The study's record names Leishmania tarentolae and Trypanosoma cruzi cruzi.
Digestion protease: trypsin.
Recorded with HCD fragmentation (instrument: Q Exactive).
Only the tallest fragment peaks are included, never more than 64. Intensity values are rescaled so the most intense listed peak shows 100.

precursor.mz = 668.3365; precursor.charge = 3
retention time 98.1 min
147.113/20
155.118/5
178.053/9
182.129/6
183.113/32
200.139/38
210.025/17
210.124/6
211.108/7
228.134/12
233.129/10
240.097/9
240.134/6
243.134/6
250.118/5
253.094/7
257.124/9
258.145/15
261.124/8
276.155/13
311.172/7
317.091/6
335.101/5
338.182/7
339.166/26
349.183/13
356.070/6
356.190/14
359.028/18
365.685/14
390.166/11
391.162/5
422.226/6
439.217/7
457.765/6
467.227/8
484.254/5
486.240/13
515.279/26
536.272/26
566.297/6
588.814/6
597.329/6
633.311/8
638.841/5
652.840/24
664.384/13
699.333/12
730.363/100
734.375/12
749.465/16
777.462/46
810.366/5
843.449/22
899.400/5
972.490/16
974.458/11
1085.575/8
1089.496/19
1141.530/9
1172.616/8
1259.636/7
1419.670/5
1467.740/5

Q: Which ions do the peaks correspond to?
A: 777.462 is b7+, 536.272 is y4+, 515.279 is b9++, 652.840 is b11++, 147.113 is y1+, 1089.496 is y8+, 749.465 is a7+, 258.145 is y2-H2O+, 664.384 is b6+, 276.155 is y2+, 699.333 is y5+, 734.375 is b12++, 974.458 is y7+, 390.166 is internal PYE, 211.108 is y3-H2O++, 439.217 is y3+, 588.814 is b10++, 457.765 is b8++, 810.366 is y6-NH3+, 1467.740 is b12+, 391.162 is internal DFQ

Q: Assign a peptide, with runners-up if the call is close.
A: LPRPEALHDFQYPYEK
Probability correct: 99%
Probable co-eluting peptide: QVQQVC(cam)SSLELPFHSSR (3+, m/z 668.00): 228.134 is b2+, 349.183 is y3+, 484.254 is b4+, 486.240 is y4+, 633.311 is y5+, 730.363 is y6+, 843.449 is y7+, 972.490 is y8+, 1085.575 is y9+, 1259.636 is y11+, 1419.670 is y12+